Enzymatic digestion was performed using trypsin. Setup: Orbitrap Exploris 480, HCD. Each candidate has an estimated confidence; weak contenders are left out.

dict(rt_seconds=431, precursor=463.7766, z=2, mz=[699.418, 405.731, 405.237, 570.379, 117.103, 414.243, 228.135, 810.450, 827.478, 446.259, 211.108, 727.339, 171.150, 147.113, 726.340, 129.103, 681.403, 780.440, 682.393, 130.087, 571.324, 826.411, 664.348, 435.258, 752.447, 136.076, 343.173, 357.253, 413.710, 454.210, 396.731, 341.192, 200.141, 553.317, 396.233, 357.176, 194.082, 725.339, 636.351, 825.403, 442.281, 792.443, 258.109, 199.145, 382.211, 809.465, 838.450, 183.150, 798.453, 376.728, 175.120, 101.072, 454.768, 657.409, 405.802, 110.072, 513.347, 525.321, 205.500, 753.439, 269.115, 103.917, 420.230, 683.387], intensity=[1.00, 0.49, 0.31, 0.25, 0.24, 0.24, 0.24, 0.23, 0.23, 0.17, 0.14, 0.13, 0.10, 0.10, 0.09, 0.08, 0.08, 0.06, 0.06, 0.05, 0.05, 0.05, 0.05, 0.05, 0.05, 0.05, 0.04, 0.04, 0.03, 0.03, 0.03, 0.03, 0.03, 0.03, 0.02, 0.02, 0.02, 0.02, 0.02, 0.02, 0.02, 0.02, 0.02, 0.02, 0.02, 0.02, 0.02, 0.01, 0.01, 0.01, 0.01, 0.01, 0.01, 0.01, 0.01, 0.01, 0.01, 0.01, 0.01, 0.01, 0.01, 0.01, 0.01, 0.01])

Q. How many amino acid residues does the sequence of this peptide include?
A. A total of 8 residues.

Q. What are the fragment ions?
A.
147.11 y1 +K
357.25 y3 +PI
570.38 y5 +GR
699.42 y6 +E
827.48 y7 +Q
414.24 y7++
228.14 b2 +VQ
357.18 b3 +E
780.44 b7
129.10 y1-H2O
130.09 y1-NH3
681.40 y6-H2O
682.39 y6-NH3
809.47 y7-H2O
810.45 y7-NH3
405.24 y7-H2O++
405.73 y7-NH3++
211.11 b2-NH3
382.21 b7-NH3++
200.14 a2
752.45 a7
454.77 precursor-H2O++
258.11 internal-QE
343.17 internal-EGR
101.07 imm Q

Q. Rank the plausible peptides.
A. VQEGRPIK (prob. 0.99)

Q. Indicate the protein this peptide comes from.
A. Probable nicotinate-nucleotide adenylyltransferase (nadD, A0A6N7IWG7, Desulfofundulus thermobenzoicus), residues 179 to 186 (shared; other genes: 1).

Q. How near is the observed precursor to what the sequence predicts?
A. The m/z calculates to 463.7745, so the error is +4.5 ppm.